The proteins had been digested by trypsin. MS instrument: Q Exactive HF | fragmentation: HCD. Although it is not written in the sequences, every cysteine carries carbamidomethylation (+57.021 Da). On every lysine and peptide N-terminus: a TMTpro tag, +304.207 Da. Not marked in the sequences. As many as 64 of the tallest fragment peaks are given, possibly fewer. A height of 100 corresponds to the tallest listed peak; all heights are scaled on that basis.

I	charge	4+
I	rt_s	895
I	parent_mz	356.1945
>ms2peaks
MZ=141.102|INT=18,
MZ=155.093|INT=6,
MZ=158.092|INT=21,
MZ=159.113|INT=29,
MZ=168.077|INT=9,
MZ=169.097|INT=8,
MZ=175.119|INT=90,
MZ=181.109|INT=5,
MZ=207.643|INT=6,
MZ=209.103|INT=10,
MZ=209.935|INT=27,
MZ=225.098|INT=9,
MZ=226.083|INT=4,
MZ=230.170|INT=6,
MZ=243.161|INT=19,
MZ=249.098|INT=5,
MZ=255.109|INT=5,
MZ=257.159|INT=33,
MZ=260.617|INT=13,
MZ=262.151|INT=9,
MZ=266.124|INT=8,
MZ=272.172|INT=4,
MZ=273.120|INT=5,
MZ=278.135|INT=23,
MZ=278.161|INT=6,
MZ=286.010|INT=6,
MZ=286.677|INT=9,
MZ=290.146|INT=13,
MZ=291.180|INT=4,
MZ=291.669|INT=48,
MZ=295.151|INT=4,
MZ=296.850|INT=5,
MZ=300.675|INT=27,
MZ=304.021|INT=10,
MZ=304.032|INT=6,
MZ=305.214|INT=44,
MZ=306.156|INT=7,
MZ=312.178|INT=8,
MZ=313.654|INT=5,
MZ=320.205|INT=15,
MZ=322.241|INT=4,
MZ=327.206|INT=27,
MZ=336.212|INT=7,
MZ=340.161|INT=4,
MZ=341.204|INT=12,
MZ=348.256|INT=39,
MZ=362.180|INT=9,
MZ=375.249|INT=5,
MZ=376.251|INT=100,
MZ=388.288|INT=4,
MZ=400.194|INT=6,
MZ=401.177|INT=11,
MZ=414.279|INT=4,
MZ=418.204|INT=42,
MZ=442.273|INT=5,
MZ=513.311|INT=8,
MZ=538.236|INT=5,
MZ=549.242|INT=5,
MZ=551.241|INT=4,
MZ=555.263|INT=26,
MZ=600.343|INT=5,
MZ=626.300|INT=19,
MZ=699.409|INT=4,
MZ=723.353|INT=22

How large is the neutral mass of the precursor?
The expression (m/z − 1.00728) × 4 evaluates to 1420.749 Da.

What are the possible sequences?
1. AHSVPAHQDR, 0.99

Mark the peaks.
141.10 int. PA-CO; 158.09 y(1)-NH3; 169.10 int. PA; 175.12 y(1); 181.11 int. AH-CO; 209.10 int. AH; 225.10 int. HS; 257.16 b(2) 2+; 266.12 int. HQ; 273.12 y(2)-NH3; 278.14 y(4) 2+; 290.15 y(2); 291.67 b(3)-H2O 2+; 300.68 b(3) 2+; 305.21 cleaved tag; 306.16 int. PAH; 313.65 y(5) 2+; 341.20 b(4)-H2O 2+; 348.26 a(1); 362.18 y(6) 2+; 376.25 b(1); 400.19 y(3)-H2O; 401.18 y(3)-NH3; 418.20 y(3); 513.31 b(2); 538.24 y(4)-NH3; 549.24 int. PAHQD; 555.26 y(4); 600.34 b(3); 626.30 y(5); 699.41 b(4); 723.35 y(6)

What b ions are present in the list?
b1, b2, b3 and b4.